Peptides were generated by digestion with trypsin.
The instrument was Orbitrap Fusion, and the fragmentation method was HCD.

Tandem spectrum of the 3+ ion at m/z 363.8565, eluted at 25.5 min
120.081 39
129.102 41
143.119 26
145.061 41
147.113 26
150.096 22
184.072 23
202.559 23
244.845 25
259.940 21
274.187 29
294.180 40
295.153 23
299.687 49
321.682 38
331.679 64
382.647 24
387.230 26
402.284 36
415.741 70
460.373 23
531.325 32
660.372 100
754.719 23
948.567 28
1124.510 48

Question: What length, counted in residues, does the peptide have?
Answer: Its length is 10 residues.

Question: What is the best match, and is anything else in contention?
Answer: DGSGLEEKVR
Chance of being right: 0.99
Runners-up: nothing close

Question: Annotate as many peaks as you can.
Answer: y5 (660.372); y7(2+) (415.741); a2 (145.061); y5-H2O(2+) (321.682); y3 (402.284); y4 (531.325); y2 (274.187); y6(2+) (387.230)

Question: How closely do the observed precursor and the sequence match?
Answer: The theoretical m/z is 363.8560, which gives an error of +1.3 ppm.

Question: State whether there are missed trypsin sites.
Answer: Missed cleavage count: 1; located after K8.